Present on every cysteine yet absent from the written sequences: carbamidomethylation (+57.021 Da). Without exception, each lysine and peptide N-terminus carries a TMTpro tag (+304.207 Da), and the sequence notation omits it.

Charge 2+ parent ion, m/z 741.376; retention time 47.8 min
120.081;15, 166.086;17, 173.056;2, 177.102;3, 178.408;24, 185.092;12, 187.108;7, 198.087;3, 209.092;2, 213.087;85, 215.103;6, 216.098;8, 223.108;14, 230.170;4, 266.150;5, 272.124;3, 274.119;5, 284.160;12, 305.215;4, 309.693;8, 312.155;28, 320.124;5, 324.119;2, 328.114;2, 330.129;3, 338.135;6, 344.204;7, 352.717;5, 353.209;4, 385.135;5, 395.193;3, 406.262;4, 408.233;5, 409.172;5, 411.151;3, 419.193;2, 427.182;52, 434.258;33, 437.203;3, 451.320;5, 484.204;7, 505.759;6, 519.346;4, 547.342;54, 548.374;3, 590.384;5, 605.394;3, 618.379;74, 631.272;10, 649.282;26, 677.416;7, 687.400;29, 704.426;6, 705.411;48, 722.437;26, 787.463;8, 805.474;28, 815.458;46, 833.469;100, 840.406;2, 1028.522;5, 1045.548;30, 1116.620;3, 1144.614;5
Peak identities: 120.081 [Imm-F], 166.086 [y1], 173.056 [DG internal], 185.092 [PD-CO internal], 187.108 [DV-CO internal], 198.087 [SQ-H2O internal], 213.087 [PD internal], 215.103 [DV internal], 216.098 [SQ internal], 223.108 [y2], 272.124 [VDG internal], 305.215 [cleaved tag], 312.155 [PDV internal], 320.124 [y3-H2O], 330.129 [DVD internal], 338.135 [y3], 406.262 [a1], 419.193 [y4-H2O], 427.182 [PDVD internal], 434.258 [b1], 437.203 [y4], 484.204 [PDVDG internal], 519.346 [a2], 547.342 [b2], 590.384 [a3], 618.379 [b3], 631.272 [y6-H2O], 649.282 [y6], 677.416 [a4], 687.400 [b4-H2O], 705.411 [b4], 805.474 [a5], 815.458 [b5-H2O], 833.469 [b5], 1028.522 [b7-NH3], 1045.548 [b7], 1116.620 [a8], 1144.614 [b8]
Call: ELASQPDVDGF
Confidence: 99%
Calculated mass: 1480.7370 Da | Explained intensity: 83% | Backbone bonds with an ion: 9 of 10 | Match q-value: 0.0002 | Measured neutral mass: 1480.737 Da

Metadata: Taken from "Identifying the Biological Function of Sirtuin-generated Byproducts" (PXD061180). Origin (species): Homo sapiens. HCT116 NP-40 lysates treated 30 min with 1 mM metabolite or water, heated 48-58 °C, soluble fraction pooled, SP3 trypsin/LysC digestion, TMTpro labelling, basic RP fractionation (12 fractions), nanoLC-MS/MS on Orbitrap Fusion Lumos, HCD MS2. Recorded for this sample: strain: HCT116; material: cell lysate; extract: soluble fraction after 48-58 °C heat gradient; multiplexed treatments: water control, O-acetyl-ADP-ribose, ADP-ribose, nicotinamide, NAD, AMP (1 mM each). The protease used was trypsin. Which instrument and fragmentation? Orbitrap Fusion Lumos and HCD.